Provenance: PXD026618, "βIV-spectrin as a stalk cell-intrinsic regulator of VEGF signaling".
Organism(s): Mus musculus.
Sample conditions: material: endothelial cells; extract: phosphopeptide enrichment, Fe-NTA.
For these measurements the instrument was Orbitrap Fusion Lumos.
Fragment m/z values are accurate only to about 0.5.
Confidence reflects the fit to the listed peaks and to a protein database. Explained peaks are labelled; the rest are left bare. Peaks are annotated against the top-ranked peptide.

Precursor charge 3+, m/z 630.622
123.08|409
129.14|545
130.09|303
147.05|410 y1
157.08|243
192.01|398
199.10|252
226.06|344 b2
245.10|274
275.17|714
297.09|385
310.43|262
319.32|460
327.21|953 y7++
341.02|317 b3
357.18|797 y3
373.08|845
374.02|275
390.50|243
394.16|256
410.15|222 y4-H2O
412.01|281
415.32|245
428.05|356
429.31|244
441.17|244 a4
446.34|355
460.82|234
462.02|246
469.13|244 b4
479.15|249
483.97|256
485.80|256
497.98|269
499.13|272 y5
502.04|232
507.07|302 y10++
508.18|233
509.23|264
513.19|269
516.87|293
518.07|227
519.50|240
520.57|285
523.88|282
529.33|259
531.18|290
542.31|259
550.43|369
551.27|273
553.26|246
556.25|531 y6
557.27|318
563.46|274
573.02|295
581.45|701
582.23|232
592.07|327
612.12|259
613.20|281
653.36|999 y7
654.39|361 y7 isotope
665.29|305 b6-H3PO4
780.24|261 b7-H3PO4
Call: KPDQT[Phospho]LDEDDPGAAPLK
Estimated confidence: 99%
Mods: phosphorylation on T5 | Elemental formula: C77H125N20O33P | Monoisotopic mass: 1888.8456 Da | Share of listed intensity explained: 30% | Protein match: Basigin (Bsg, P18572) | Location: 354-370 | Protein's organism: Mus musculus | Order not fixed by the main ion series: K1-P2, T5-D7, E8-D10, P15-L16